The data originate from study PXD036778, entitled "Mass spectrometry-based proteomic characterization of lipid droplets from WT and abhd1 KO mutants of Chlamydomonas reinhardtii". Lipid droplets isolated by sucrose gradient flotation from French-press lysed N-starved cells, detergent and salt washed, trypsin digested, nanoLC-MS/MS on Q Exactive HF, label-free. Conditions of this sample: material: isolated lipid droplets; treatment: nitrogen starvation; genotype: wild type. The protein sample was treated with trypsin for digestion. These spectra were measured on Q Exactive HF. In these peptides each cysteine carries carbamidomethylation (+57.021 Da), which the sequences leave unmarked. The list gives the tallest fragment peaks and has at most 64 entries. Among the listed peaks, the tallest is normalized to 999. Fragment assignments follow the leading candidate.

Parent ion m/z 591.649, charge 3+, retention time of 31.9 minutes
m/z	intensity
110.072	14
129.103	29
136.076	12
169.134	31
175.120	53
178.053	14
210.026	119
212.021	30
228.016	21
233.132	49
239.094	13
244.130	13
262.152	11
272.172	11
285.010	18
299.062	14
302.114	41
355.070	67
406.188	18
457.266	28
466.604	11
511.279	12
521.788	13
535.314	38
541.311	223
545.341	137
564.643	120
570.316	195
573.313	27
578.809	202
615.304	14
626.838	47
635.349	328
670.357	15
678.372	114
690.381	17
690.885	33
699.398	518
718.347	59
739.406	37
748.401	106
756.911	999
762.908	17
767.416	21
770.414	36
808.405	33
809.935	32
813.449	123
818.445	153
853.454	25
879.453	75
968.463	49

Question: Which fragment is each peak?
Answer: 756.911: y12++, 699.398: y11++, 635.349: y10++, 578.809: y9++, 570.316: precursor-CH4SO+++, 545.341: y4+, 813.449: y13++, 748.401: y12-NH3++, 175.120: y1+, 233.132: a2+, 626.838: y10-NH3++, 739.406: y6-H2O+, 690.885: y11-NH3++, 457.266: y7++, 521.788: y8++, 244.130: DK internal, 466.604: y11+++

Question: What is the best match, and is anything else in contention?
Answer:
#1 M[+15.9949]LDKLNERPDLKER 0.99